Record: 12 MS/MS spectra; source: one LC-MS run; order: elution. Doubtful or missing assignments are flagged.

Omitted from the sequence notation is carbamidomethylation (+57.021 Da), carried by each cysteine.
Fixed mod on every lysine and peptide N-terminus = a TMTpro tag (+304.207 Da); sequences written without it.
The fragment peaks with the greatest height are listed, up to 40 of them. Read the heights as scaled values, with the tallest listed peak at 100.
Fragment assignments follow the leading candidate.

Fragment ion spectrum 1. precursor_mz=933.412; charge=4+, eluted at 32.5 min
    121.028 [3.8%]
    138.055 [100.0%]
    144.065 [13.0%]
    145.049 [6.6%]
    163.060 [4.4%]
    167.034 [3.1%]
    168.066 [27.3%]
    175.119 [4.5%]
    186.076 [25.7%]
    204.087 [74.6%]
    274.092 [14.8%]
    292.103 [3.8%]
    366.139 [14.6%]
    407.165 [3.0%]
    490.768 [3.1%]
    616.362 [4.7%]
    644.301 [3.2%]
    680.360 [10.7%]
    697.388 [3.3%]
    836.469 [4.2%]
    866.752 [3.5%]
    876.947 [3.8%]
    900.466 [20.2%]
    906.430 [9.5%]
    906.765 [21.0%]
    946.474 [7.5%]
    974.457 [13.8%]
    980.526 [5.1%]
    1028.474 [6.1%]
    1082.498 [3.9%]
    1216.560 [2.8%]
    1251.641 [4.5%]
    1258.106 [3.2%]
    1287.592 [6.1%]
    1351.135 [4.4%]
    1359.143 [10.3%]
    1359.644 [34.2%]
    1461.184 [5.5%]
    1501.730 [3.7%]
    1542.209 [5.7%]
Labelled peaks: nothing assigned
Candidate: unknown

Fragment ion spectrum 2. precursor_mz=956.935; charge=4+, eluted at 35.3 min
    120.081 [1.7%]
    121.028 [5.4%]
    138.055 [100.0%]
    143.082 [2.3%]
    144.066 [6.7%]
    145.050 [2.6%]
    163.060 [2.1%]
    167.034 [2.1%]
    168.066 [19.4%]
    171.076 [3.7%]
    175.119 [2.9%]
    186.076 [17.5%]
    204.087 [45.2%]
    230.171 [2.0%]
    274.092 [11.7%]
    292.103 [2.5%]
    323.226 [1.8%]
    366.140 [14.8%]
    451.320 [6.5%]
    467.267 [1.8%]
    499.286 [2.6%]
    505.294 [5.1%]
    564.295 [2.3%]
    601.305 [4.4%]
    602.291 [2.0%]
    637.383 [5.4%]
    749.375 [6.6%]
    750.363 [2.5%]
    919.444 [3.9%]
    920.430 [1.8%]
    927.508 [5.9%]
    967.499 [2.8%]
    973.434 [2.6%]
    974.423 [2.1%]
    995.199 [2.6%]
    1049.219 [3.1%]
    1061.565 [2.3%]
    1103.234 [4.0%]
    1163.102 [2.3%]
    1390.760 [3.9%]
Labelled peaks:
451.320,y1 +K
637.383,y3 +GE
967.499,y6 +SDQ
505.294,b2 +AE
138.055,HexNAc fragment
144.066,HexNAc fragment
168.066,HexNAc-2H2O
186.076,HexNAc-H2O
204.087,HexNAc
366.140,HexHexNAc
1061.565,Y0++
1163.102,Y1++
Candidate: AEPPLNASASDQGEK carrying about 1703 Da of N-glycan of unsettled composition (90%)

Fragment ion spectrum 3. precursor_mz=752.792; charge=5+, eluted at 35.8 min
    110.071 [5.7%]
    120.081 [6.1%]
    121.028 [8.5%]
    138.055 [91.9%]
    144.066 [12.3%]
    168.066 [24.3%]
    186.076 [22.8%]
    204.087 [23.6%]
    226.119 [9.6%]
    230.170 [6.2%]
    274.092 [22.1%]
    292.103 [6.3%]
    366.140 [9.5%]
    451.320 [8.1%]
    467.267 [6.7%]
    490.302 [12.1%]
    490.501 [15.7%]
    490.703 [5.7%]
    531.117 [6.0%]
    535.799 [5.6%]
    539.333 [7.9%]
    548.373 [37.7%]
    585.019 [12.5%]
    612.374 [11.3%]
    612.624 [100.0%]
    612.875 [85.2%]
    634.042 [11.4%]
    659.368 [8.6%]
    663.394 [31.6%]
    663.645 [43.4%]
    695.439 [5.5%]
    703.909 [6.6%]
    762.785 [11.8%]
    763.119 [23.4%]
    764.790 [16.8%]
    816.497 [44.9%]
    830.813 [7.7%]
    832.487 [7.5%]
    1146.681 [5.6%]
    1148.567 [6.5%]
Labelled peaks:
451.320,y1 +K
548.373,y2 +P
695.439,y3 +F
539.333,b6+++
585.019,b7+++ +H
634.042,b8+++ +F
138.055,HexNAc fragment
144.066,HexNAc fragment
168.066,HexNAc-2H2O
186.076,HexNAc-H2O
204.087,HexNAc
274.092,NeuAc-H2O
292.103,NeuAc
366.140,HexHexNAc
490.302,Y0^5
612.624,Y0++++
663.394,Y1++++
816.497,Y0+++
110.071,immonium H
120.081,immonium F
490.501,Y0^5 13C
490.703,Y0^5 13C2
612.875,Y0++++ 13C
663.645,Y1++++ 13C
Candidate: KEESTKHFPK with O-linked sugar of composition HexNAc2Hex2NeuAc2 (+1312.455 Da) (unlocalised) (90%)

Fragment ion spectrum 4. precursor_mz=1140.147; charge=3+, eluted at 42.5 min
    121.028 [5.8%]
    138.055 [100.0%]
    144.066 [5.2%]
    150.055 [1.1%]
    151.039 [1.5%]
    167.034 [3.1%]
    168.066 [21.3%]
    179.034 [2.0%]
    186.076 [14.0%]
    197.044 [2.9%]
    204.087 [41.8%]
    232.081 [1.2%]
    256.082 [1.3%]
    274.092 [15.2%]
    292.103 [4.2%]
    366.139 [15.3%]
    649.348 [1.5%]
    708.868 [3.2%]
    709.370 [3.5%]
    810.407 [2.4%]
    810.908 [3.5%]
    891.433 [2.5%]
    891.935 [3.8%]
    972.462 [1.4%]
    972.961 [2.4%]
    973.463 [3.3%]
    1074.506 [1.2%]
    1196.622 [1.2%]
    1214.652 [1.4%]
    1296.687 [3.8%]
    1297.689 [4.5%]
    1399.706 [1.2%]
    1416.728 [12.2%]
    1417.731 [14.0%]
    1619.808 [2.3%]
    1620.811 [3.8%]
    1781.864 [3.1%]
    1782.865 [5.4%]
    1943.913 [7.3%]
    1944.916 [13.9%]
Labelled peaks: nothing assigned
Candidate: unknown

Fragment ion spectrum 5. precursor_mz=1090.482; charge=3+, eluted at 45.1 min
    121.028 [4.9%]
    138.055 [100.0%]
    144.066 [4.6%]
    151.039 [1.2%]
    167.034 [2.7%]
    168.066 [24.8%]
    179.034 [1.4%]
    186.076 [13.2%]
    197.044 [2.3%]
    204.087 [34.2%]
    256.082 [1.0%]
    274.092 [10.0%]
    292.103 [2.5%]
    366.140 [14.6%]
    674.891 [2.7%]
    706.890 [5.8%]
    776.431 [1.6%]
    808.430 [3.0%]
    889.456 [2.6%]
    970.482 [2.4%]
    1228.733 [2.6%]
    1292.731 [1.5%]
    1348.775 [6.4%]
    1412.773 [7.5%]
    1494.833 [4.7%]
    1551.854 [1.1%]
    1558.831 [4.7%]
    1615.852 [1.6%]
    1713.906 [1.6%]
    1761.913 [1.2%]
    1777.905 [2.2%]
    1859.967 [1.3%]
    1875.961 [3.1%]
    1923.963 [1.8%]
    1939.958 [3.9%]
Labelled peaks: nothing assigned
Candidate: no peptide assigned

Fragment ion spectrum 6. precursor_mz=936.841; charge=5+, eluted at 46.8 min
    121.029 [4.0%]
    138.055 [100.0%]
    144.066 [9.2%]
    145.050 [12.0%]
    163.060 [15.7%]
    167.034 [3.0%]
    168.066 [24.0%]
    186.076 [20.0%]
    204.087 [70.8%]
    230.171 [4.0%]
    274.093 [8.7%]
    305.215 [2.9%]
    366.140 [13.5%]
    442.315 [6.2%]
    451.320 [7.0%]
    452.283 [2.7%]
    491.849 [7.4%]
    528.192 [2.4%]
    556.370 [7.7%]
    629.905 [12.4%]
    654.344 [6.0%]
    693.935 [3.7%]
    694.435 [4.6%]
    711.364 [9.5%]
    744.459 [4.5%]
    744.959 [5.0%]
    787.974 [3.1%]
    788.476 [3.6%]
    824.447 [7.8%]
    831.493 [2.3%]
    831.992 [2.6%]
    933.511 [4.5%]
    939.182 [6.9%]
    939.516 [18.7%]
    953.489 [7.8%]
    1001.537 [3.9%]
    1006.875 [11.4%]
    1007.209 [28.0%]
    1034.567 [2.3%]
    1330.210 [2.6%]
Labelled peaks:
451.320,y1 +K
442.315,y2++ +K
491.849,y3++ +V
556.370,y4++ +E
629.905,y5++ +F
693.935,y6++ +Q
744.459,y7++ +T
787.974,y8++ +S
831.493,y9++ +S
452.283,b1 +F
654.344,b3 +SD
711.364,b4 +G
824.447,b5 +L
953.489,b6 +E
138.055,HexNAc fragment
144.066,HexNAc fragment
168.066,HexNAc-2H2O
186.076,HexNAc-H2O
204.087,HexNAc
366.140,HexHexNAc
528.192,Hex2HexNAc
939.182,Y0+++
1006.875,Y1+++
305.215,intact tag
694.435,y6++ 13C
744.959,y7++ 13C
788.476,y8++ 13C
831.992,y9++ 13C
939.516,Y0+++ 13C
1007.209,Y1+++ 13C
Candidate: FSDGLESNSSTQFEVKK, glycosylated (about 1865 Da of glycan, composition uncertain) (90%)

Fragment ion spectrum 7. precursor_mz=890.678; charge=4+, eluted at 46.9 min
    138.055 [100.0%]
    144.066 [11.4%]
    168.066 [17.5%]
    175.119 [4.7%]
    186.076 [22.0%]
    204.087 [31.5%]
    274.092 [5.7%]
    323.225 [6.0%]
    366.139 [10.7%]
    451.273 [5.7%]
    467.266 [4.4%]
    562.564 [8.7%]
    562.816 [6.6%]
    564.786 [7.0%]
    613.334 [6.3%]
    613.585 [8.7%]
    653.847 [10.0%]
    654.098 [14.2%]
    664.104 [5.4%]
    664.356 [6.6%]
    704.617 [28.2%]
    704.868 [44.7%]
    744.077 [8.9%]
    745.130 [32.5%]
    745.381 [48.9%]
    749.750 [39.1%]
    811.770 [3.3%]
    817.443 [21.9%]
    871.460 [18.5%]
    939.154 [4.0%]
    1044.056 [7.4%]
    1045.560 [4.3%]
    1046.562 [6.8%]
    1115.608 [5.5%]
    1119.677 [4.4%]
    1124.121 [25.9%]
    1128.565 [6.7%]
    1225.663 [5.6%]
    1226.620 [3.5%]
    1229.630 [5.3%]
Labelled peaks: nothing assigned
Candidate: not identified

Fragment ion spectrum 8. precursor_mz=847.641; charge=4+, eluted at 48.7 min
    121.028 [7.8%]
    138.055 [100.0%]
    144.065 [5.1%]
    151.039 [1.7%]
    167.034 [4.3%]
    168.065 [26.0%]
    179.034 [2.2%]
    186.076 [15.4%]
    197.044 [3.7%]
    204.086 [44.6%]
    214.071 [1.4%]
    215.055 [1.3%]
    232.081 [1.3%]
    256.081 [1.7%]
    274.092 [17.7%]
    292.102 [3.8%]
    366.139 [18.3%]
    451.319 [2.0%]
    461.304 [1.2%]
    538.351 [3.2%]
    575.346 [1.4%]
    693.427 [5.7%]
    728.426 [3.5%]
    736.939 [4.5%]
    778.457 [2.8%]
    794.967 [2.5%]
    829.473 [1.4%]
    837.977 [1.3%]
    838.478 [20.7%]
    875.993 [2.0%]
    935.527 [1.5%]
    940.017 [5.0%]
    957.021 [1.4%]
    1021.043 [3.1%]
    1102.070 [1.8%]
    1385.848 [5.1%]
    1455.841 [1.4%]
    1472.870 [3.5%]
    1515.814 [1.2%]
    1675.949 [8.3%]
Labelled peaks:
451.319,y1 +K
538.351,y2 +S
461.304,b2 +GV
575.346,b3 +N
935.527,b6 +FNV
138.055,HexNAc fragment
144.065,HexNAc fragment
168.065,HexNAc-2H2O
186.076,HexNAc-H2O
204.086,HexNAc
274.092,NeuAc-H2O
292.102,NeuAc
366.139,HexHexNAc
736.939,Y0++
838.478,Y1++
940.017,Y2++
1021.043,Y3++
1102.070,Y4++
1472.870,Y0
1675.949,Y1
Candidate: GVNFN[Glycan:HexNAc4Hex5NeuAc1]VSK with an M+1 precursor (90%)

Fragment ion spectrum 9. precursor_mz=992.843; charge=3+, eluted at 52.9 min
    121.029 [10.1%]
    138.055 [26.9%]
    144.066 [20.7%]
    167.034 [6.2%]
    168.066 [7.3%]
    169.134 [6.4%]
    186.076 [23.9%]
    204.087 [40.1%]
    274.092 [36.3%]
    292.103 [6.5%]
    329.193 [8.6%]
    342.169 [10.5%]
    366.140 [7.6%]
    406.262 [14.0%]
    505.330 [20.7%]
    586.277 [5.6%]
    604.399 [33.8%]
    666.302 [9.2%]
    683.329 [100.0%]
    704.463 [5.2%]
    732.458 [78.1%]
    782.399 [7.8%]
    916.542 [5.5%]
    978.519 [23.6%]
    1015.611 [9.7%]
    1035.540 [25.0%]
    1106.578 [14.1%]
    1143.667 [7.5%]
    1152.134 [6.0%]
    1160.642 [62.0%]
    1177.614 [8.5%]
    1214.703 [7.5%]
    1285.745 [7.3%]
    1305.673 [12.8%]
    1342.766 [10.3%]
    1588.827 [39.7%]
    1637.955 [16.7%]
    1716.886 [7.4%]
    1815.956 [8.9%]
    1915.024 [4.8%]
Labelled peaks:
329.193,y3 +PGR
586.277,y5 +PC
683.329,y6 +P
342.169,y6++
782.399,y7 +V
978.519,y9 +PV
1035.540,y10 +G
1106.578,y11 +A
1177.614,y12 +A
1305.673,y14 +GA
1588.827,y17 +PSV
1716.886,y18 +Q
1815.956,y19 +V
1915.024,y20 +V
406.262,b1 +T
505.330,b2 +V
604.399,b3 +V
732.458,b4 +Q
916.542,b6 +PS
1015.611,b7 +V
1143.667,b9 +GA
1214.703,b10 +A
1285.745,b11 +A
1342.766,b12 +G
1637.955,b15 +PVV
666.302,y6-NH3
704.463,a4
138.055,HexNAc fragment
144.066,HexNAc fragment
168.066,HexNAc-2H2O
186.076,HexNAc-H2O
204.087,HexNAc
274.092,NeuAc-H2O
292.103,NeuAc
366.140,HexHexNAc
1160.642,Y0++
Candidate: TVVQPSVGAAAGPVVPPCPGR and O-linked sugar of composition HexNAc1Hex1NeuAc1 (+656.228 Da), position not fixed by the fragments (90%)

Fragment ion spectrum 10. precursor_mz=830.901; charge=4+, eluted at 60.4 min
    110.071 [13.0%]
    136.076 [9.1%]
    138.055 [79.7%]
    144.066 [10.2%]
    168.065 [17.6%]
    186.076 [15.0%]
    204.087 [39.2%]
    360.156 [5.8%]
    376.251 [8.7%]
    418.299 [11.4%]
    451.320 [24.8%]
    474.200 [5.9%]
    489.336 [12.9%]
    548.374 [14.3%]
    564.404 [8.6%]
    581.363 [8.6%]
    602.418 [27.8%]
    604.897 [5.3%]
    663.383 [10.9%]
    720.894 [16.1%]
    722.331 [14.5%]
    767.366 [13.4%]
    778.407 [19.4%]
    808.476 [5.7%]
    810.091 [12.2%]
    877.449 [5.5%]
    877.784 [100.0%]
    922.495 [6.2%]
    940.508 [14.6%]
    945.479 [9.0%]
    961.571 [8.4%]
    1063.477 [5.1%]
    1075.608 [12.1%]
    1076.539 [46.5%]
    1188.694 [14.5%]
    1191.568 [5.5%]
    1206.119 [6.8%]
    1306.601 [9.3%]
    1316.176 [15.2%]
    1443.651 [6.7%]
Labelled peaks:
376.251,b1 +A
489.336,b2 +L
602.418,b3 +L
961.571,b6 +PFD
1075.608,b7 +N
1188.694,b8 +L
663.383,b9++ +H
720.894,b10++ +D
778.407,b11++ +D
138.055,HexNAc fragment
144.066,HexNAc fragment
168.065,HexNAc-2H2O
186.076,HexNAc-H2O
204.087,HexNAc
810.091,Y0+++
877.784,Y1+++
945.479,Y2+++
1316.176,Y1++
360.156,int(PFD)
474.200,int(PFDN)
110.071,immonium H
Candidate: ALLPFDNLHDDPCLLTN[Glycan:HexNAc2Hex3]R (90%)

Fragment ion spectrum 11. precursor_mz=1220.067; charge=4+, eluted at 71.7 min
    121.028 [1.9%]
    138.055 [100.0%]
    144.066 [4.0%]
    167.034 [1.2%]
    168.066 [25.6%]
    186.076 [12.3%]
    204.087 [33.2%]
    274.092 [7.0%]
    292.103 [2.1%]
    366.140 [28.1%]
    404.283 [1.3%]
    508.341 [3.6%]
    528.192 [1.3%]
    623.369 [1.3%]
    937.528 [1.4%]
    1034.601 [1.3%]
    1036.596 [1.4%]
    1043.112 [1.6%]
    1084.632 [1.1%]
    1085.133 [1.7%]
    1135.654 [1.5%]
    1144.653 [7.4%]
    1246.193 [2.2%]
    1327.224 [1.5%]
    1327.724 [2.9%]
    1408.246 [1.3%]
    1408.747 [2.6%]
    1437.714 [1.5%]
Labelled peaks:
508.341,y2 +GK
623.369,y3 +D
937.528,y6 +NSL
1036.596,y7 +V
1135.654,y8 +V
404.283,b1 +V
138.055,HexNAc fragment
144.066,HexNAc fragment
168.066,HexNAc-2H2O
186.076,HexNAc-H2O
204.087,HexNAc
366.140,HexHexNAc
528.192,Hex2HexNAc
1043.112,Y0++
1144.653,Y1++
1246.193,Y2++
1327.224,Y3++
1408.246,Y4++
1327.724,Y3++ 13C
1408.747,Y4++ 13C
Candidate: VANLTFVVNSLDGK with an N-glycan of about 2791 Da, composition not settled, taking the precursor as the M+1 isotope peak (90%)

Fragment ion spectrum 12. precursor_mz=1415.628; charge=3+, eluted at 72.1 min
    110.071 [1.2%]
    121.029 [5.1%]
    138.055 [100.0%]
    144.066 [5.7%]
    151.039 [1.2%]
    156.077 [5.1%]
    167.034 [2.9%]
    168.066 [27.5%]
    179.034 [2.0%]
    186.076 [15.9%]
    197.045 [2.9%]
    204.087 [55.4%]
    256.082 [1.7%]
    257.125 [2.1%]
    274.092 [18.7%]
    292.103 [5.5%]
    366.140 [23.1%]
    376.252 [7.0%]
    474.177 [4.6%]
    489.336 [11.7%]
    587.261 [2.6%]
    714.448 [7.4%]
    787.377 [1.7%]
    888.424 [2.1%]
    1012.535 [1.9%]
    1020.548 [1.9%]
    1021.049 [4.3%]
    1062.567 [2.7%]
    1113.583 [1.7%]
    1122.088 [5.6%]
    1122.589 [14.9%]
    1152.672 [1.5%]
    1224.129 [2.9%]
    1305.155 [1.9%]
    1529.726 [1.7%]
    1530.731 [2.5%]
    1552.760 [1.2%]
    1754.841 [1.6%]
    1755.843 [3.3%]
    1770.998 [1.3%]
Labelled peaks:
156.077,y1 +H
257.125,y2 +T
474.177,y4 +GC
587.261,y5 +L
787.377,y7 +SL
888.424,y8 +T
376.252,b1 +A
489.336,b2 +L
714.448,b4 +PQ
1152.672,b8
138.055,HexNAc fragment
144.066,HexNAc fragment
168.066,HexNAc-2H2O
186.076,HexNAc-H2O
204.087,HexNAc
274.092,NeuAc-H2O
292.103,NeuAc
366.140,HexHexNAc
1020.548,Y0++
1122.088,Y1++
110.071,immonium H
1021.049,Y0++ 13C
Candidate: ALPQPQN[Glycan:HexNAc4Hex5NeuAc2]VTSLLGCTH (90%)

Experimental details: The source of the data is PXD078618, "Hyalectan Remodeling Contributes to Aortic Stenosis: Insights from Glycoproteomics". The sample was obtained from Homo sapiens. Glycoproteomic profiling of human aortic valve leaflets to study extracellular matrix and proteoglycan (hyalectan) remodeling in calcific aortic valve disease. Control valves from transplant donors were compared with noncalcified and calcified regions of diseased valves, multiplexed by TMTpro labelling with a pooled reference channel. Sample conditions: material: aortic valve leaflet; extract: guanidine HCl extract, glycopeptide enriched (HILIC-Z); multiplexed groups: control valve, noncalcified and calcified regions of diseased valve, pooled reference. Peptides were produced with trypsin as the protease. The spectra come from Orbitrap Ascend, and fragmentation was by HCD.